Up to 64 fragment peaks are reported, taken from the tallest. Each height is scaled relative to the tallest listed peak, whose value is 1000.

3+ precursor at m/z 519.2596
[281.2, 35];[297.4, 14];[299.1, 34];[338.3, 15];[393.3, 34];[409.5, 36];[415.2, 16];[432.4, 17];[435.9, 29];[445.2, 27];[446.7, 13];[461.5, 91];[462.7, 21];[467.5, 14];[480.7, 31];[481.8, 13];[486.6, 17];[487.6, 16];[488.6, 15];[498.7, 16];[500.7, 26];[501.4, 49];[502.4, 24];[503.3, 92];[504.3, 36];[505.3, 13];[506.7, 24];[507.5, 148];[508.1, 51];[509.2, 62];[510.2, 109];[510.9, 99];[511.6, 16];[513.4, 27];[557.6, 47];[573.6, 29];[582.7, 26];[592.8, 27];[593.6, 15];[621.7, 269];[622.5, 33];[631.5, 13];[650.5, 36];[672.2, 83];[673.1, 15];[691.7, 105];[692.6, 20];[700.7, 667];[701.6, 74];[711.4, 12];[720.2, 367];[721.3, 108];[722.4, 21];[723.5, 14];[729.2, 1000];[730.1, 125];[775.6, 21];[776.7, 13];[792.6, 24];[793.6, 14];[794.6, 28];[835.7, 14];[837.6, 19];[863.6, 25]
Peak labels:
  393.3 y3
  650.5 y5
  792.6 y7
  863.6 y8
  500.7 y9^2+
  557.6 y10^2+
  592.8 y11^2+
  621.7 y12^2+
  672.2 y13^2+
  700.7 y14^2+
  729.2 y15^2+
  691.7 b15^2+ or y14-H2O^2+
  720.2 y15-H2O^2+ or y15-NH3^2+
  793.6 y7 isotope
Plausible peptides:
1. VGGTGALHAAAQESMR: 99%
Elemental formula: C63H106N22O22S
Calculated mass: 1554.7573 Da
Explained intensity: 60%
Precursor neutral mass: 1554.757 Da
Order not shown by the fragments: Q12-E13, S14-R16

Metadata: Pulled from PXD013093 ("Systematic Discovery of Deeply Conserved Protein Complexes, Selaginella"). Organism(s): Selaginella moellendorffii. Sample conditions: run type: fraction series; material: green tissue; extract: native protein extract, size exclusion chromatography; fraction: SEC fraction 20. Digestion was done with trypsin. The data come from Orbitrap Fusion Lumos. Fragment tolerance: 0.5 m/z.